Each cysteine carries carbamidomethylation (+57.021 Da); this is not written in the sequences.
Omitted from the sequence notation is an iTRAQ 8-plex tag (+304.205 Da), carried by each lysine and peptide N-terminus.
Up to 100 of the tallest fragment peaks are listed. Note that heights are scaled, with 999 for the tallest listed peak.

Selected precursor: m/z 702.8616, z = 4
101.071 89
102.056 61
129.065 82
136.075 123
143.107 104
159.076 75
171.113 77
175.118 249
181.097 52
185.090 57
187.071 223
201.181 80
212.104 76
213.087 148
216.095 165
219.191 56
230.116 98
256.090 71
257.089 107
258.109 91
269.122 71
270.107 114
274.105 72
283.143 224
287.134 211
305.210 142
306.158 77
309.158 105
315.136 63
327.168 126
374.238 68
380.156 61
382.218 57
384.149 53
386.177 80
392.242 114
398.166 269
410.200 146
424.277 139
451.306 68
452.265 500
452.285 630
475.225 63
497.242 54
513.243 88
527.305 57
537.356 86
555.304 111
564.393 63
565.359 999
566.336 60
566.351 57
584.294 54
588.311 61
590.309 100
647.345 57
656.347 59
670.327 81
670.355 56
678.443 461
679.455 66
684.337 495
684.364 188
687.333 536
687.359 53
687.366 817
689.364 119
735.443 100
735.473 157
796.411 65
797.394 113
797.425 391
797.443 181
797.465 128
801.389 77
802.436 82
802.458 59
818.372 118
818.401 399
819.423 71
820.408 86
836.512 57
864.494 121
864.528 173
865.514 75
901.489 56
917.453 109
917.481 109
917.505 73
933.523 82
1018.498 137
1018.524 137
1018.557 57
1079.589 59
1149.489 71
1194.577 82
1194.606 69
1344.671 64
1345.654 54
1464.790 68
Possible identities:
1. FIIGESQAGEQPTQTVMPGQVMR | 0.99
Modified residues: only the fixed ones; Elemental formula: C114[13C]7H198N33[15N]O38S2; Theoretical neutral mass: 2807.4253 Da; Matched intensity: 36%; Bonds covered: 15 of 22; Source protein: MoaB/Mog domain-containing protein (GPHN, A0ABI8A6I7); Organism: Felis catus; Measured neutral mass: 2807.417 Da
Assigned peaks:
y1 175.12
y2 306.16
y5 590.31
y6 687.36
y7 818.40
y8 917.48
y9 1018.52
y12 1344.67
y14++ 801.39
b1 452.29
b2 565.36
b3 678.44
b4 735.47
b5 864.53
b7 1079.59
b11 1464.79
y6-NH3 670.33
b6-H2O 933.52
a5 836.51
int. GES-H2O 256.09
int. AGE 258.11
int. SQA-H2O 269.12
int. GES 274.11
int. SQA 287.13
int. QPT-H2O 309.16
int. QPT 327.17
imm. Q 101.07
imm. E 102.06
whole tag 305.21

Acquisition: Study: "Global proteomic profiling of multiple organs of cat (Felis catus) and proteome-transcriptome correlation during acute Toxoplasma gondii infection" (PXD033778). The sample was taken from Felis catus. Experimental condition: time: 7 days post-infection. The digest was prepared with trypsin. Instrument = TripleTOF 5600.